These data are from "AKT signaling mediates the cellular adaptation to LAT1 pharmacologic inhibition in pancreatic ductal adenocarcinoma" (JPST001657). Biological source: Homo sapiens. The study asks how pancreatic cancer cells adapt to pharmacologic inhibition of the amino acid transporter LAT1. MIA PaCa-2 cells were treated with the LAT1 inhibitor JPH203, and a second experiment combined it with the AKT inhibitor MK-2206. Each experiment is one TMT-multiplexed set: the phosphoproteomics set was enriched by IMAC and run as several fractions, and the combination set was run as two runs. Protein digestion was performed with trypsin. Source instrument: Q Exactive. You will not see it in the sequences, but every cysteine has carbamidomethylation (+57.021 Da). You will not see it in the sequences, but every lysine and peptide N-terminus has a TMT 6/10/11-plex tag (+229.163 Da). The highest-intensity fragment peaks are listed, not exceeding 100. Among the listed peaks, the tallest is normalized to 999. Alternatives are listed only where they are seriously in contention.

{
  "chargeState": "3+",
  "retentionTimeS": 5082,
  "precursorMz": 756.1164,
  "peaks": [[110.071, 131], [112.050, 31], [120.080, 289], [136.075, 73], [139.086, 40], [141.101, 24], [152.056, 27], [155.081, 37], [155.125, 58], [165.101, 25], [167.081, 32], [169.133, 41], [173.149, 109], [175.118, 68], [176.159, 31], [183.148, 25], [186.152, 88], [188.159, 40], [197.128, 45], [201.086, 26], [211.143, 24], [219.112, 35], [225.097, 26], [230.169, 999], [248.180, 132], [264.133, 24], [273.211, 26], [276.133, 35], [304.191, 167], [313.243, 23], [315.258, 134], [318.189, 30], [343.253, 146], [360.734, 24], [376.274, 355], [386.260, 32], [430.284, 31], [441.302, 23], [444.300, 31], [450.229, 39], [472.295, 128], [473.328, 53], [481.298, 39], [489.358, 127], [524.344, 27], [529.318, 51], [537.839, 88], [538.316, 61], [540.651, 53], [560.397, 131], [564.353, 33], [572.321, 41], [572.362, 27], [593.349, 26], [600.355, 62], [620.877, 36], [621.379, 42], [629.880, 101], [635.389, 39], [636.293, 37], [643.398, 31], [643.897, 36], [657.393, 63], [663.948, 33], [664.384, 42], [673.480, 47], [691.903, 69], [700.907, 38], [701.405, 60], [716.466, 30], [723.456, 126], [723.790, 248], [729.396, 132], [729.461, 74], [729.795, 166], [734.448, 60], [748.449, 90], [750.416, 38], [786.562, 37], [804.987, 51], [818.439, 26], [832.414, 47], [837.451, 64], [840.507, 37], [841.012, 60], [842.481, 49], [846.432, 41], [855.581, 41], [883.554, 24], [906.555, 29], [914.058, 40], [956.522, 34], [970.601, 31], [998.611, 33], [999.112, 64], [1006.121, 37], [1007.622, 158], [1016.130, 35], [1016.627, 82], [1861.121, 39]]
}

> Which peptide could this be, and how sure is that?
LEGAEINKS[Phospho]LLALK
Conf.: 0.99

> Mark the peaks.
230.169	cleaved tag
315.258	a1+
343.253	b1+
376.274	y1+
444.300	a2+
472.295	b2+
489.358	y2+
529.318	b3+
560.397	y3+
572.362	a4+
600.355	b4+
657.393	b8++
663.948	y8-H3PO4++
673.480	y4+
691.903	b9-H3PO4++
701.405	a5+
723.456	parent-H3PO4+++
723.790	parent-H3PO4+++ iso1
729.396	b5+
748.449	b10-H3PO4++
786.562	y5+
804.987	b11-H3PO4++
840.507	b12-H3PO4++
841.012	b12-H3PO4++ iso1
842.481	b6+
855.581	y6-H3PO4+
956.522	b7+

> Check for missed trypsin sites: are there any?
The peptide has 1, after K8.